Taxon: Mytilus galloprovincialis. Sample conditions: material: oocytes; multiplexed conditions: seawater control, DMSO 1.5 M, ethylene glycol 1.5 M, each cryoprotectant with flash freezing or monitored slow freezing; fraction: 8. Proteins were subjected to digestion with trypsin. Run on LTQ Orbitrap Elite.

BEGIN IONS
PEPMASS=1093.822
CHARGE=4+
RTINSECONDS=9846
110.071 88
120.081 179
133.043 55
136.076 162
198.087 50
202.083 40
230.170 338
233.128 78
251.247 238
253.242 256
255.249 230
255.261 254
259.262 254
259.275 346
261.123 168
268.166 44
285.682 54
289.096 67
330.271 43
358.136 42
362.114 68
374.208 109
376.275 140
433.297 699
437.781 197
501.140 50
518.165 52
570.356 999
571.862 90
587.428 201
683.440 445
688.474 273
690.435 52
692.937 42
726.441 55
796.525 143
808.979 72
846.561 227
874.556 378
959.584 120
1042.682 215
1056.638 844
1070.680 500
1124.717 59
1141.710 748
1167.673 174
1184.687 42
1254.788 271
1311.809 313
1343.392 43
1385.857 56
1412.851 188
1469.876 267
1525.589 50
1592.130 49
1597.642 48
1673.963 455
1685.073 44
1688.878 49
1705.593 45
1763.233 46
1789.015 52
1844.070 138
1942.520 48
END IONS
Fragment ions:
mz,ion
376.275,y1
433.297,y2
570.356,y3
285.682,y3²⁺
683.440,y4
796.525,y5
959.584,y6
1056.638,y7
1184.687,y8
1688.878,y12
587.428,b1
688.474,b2
874.556,b3
437.781,b3²⁺
1070.680,b5
1141.710,b6
1254.788,b7
1311.809,b8
1412.851,b9
1469.876,b10
808.979,b11²⁺
1673.963,b12
1844.070,b14
1167.673,y8-NH3
726.441,b10-H2O²⁺
846.561,a3
1042.682,a5
202.083,int(SN)
233.128,int(PY-CO)
261.123,int(PY)
268.166,int(PVA)
289.096,int(C[Carbamidomethyl]Q)
358.136,int(QND)
362.114,int(SNC[Carbamidomethyl])
374.208,int(PYL)
518.165,int(C[Carbamidomethyl]QND)
110.071,H immonium
120.081,F immonium
133.043,C(cam) immonium
136.076,Y immonium
230.170,intact tag
Rank 1: [TMT6plex]-K[TMT6plex]TWPVALGTGFGLGMGYSNC[Carbamidomethyl]QNDFQQPYLLHGK[TMT6plex] (very strong)
Chemical formula: C191[13C]12H306N47[15N]3O53S2
Backbone bonds with an ion: 21 of 32
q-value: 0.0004
Order taken from the database: P4-V5, L13-G14, M15-Q21, N22-Q25